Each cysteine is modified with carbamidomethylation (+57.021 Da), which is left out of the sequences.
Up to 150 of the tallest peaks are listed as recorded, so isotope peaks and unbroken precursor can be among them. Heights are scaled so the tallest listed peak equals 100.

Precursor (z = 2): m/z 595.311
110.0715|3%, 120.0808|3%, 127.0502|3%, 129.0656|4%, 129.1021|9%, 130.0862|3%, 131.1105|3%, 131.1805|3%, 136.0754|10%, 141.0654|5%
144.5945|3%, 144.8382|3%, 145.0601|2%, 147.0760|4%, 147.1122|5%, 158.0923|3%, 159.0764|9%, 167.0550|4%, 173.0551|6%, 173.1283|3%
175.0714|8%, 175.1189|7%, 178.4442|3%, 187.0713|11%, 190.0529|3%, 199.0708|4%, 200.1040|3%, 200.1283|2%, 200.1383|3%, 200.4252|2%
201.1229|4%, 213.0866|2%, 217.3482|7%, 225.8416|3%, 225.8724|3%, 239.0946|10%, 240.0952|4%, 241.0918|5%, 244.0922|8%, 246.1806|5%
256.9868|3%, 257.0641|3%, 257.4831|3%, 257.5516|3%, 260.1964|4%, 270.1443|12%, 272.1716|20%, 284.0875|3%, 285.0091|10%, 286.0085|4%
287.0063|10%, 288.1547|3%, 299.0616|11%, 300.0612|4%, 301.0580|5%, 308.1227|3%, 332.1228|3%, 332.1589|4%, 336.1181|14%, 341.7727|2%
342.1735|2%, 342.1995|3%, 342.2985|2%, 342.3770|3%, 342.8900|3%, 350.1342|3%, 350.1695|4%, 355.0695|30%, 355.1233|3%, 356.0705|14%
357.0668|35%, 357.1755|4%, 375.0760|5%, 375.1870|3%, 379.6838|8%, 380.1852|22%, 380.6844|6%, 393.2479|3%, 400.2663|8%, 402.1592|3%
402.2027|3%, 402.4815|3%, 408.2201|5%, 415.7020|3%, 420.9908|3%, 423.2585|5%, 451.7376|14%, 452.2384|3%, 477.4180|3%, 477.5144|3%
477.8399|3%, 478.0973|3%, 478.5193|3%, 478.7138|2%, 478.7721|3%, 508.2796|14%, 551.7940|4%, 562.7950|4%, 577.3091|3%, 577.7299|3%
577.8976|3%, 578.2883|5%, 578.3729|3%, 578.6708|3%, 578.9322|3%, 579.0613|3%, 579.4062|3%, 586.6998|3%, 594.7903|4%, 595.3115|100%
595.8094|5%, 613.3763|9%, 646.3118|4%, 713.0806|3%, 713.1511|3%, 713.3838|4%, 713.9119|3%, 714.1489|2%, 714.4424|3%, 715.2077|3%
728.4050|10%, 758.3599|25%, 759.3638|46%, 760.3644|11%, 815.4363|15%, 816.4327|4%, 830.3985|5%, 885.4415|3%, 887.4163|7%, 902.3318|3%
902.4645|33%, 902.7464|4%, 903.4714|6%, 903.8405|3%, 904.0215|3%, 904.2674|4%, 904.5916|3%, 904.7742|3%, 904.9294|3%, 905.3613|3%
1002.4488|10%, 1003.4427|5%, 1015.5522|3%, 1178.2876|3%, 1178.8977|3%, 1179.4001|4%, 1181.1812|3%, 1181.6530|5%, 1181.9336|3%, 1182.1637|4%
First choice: SSLSSDNVKPR - near certain, 99%
Molecular formula: C48H84N16O19; Calculated mass: 1188.6099 Da; Bond coverage: 9 of 10
Peak labels: a2 (147.0760) | y1-NH3 (158.0923) | b2 (175.0714) | y1 (175.1189) | b3-H2O (270.1443) | y2 (272.1716) | b3 (288.1547) | b4-H2O (357.1755) | b4 (375.1870) | y3 (400.2663) | y7²⁺ (408.2201) | y8²⁺ (451.7376) | y8²⁺ 13C (452.2384) | y9²⁺ (508.2796) | y10²⁺ (551.7940) | precursor²⁺ (595.3115) | precursor²⁺ 13C (595.8094) | y5 (613.3763) | y6 (728.4050) | y7 (815.4363) | y7 13C (816.4327) | y8-NH3 (885.4415) | y8 (902.4645) | y8 13C (903.4714) | y9 (1015.5522)

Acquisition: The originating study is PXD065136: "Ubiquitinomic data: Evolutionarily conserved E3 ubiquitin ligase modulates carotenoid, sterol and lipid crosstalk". This sample is of Phaffia rhodozyma origin. Experimental condition: strain: CBS 6938; genotype: wild type; material: cells; time: 12 h culture; extract: K-ε-GG ubiquitin remnant peptide enrichment. Digest: trypsin. Fragmentation was carried out by HCD, with Q Exactive HF-X as the instrument.